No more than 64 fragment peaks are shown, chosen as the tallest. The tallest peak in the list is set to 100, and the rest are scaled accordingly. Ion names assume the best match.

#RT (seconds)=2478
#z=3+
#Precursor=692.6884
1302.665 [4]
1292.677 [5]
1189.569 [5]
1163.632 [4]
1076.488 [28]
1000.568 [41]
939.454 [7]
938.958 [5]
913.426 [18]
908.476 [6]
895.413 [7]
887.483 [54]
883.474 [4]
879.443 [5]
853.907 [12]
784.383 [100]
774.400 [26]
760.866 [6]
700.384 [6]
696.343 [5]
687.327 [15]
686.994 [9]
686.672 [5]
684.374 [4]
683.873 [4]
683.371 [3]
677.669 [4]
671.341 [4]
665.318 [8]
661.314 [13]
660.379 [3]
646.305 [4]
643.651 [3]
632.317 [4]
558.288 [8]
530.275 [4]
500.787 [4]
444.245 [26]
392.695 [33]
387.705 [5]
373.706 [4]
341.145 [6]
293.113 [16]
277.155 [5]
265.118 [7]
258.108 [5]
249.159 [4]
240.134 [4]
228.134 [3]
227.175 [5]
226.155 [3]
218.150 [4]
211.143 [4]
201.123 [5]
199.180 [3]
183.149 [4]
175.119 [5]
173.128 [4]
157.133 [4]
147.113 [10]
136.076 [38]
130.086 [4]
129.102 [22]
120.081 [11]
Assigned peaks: y1 at 147.113, y2 at 218.150, y4 at 444.245, y5 at 558.288, y6 at 687.327, y7 at 784.383, y7 2+ at 392.695, y8 at 913.426, y9 at 1076.488, y10 at 1189.569, y11 at 1302.665, b4 at 530.275, b5 at 661.314, b6 at 774.400, b6 2+ at 387.705, b7 at 887.483, b8 at 1000.568, b8 2+ at 500.787, b9 at 1163.632, b10 at 1292.677, y1-H2O at 129.102, y1-NH3 at 130.086, y2-NH3 at 201.123, y8-H2O at 895.413, int. IL-CO at 199.180, int. IL at 227.175, int. IY-CO at 249.159, int. YE-CO at 265.118, int. IY at 277.155, int. YE at 293.113, int. PEN at 341.145, Imm-Y at 136.076
Plausible peptides: {"KLC[Carbamidomethyl]QMILIYEPENPEAK": 0.99}
Modified residues: carbamidomethylation on C3 | Chemical formula: C92H150N22O28S2 | Monoisotopic mass: 2075.0431 Da | Precursor error: +0.1 ppm | Matched intensity: 76% | Measured neutral mass: 2075.043 Da | Residues whose order the peaks leave open: K1-Q4, P14-E15

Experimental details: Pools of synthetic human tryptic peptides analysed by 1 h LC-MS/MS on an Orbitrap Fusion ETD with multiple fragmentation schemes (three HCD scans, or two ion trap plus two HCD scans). Experimental condition: run type: standard. Peptides were fragmented with HCD. These are synthetic peptides, not a digest.